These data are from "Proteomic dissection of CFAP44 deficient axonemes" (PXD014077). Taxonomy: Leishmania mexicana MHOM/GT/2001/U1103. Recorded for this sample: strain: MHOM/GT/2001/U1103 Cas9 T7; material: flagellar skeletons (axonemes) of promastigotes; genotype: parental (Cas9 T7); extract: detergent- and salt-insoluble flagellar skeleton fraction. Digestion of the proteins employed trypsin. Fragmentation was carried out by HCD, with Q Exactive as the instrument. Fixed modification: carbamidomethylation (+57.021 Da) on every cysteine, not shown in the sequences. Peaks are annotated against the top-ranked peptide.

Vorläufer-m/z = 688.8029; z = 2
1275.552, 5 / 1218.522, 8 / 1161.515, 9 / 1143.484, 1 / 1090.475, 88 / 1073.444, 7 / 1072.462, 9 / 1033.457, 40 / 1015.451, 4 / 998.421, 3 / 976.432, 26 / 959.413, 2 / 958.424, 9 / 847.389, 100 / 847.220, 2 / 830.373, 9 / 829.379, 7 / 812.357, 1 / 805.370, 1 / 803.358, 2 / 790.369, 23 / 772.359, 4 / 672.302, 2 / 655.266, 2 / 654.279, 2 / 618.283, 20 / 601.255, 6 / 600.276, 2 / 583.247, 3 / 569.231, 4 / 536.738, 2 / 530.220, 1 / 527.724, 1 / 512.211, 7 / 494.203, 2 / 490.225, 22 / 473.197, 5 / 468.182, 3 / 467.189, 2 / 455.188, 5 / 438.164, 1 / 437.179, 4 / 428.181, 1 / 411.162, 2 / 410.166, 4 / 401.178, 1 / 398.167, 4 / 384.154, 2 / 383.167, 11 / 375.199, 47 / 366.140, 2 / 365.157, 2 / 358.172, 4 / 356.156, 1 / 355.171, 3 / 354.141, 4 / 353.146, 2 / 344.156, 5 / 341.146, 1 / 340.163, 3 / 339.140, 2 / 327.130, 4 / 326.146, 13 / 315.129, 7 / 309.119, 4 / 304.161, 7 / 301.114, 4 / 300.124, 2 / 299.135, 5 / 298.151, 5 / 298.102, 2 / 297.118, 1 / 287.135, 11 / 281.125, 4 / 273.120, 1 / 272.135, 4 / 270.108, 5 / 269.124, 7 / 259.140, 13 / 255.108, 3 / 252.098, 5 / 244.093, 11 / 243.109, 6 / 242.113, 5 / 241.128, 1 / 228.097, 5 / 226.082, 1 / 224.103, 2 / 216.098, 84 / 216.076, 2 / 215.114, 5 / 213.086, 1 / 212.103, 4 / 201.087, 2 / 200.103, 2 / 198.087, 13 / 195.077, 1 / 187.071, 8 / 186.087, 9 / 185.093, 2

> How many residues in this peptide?
15 residues.

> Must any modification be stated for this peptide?
No modification to report.

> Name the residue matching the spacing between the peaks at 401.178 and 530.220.
Taking the difference yields 129.042, in agreement with glutamate (E), residue mass 129.043.

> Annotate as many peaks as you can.
ion	m/z
GGA internal	186.087
GE internal	187.071
b3-H2O	198.087
AQ internal	200.103
AE internal	201.087
b3	216.098
GGAG internal	243.109
QD internal	244.093
a4	259.140
b4-H2O	269.124
b4	287.135
GGEG internal	301.114
y2	304.161
AQD internal	315.129
b5-H2O	326.146
b5	344.156
y3-NH3	358.172
y3	375.199
b6-H2O	383.167
b6	401.178
y4-NH3	473.197
y4	490.225
b7-H2O	512.211
b7	530.220
y11-H2O++	536.738
b8-H2O	569.231
y5-H2O	600.276
y5-NH3	601.255
y5	618.283
y7-H2O	772.359
y7	790.369
y8-H2O	829.379
y8	847.389
y9-H2O	958.424
y9-NH3	959.413
y9	976.432
y10-H2O	1015.451
y10	1033.457
y11-H2O	1072.462
b13	1073.444
y11	1090.475
y12	1161.515
y13	1218.522
y14	1275.552

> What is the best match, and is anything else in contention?
TGGAGGEGTAQDAER (confidence 0.99)